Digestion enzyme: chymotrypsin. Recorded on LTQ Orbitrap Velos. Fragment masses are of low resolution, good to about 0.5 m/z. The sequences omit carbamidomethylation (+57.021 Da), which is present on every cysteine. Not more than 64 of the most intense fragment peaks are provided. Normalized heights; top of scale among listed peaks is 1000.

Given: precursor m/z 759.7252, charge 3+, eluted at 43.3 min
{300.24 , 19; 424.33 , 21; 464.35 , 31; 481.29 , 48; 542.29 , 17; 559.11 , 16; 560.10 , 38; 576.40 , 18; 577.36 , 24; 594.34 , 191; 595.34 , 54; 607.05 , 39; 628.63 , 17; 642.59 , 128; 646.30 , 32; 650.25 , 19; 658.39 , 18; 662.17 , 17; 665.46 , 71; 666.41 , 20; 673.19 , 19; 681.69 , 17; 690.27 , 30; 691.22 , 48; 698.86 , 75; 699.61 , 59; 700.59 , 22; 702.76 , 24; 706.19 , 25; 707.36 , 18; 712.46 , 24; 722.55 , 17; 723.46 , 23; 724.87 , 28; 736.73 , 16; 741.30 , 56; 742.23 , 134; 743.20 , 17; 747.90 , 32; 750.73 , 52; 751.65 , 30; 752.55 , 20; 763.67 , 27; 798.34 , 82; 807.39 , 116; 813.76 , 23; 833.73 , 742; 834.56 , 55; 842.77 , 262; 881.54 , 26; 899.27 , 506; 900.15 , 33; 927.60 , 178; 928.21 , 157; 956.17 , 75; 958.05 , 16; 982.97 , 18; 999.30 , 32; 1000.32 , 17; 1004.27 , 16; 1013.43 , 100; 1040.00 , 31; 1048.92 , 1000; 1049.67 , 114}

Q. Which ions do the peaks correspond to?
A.
b21^2: 1048.92
b16-18^2: 833.73
b17^2: 899.27
b16^2: 842.77
y6: 594.34
b18^2 or a9: 927.60
b12^2: 642.59
b15^2: 807.39
b20^2: 1013.43
b15-18^2 or b15-17^2: 798.34
b19^2: 956.17
b13^2: 698.86
y7: 665.46
y6 iso1: 595.34
y5: 481.29
b11^2: 607.05
b14^2: 763.67
y9: 881.54
y6-17: 577.36
y4: 424.33
y7 iso1: 666.41

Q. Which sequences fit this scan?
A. VVDEVSNIVKEAIESAIGGNAY 99%

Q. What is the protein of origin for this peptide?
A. Dynein light chain Tctex-type 1 (DYNLT1, P63172), residues 13 to 34.

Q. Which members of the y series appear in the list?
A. y4, y5, y6, y7 and y9.

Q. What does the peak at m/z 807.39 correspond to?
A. At m/z 807.39 the ion is b15^2, which denotes the first 15 residues (VVDEVSNIVKEAIES), charge 2+.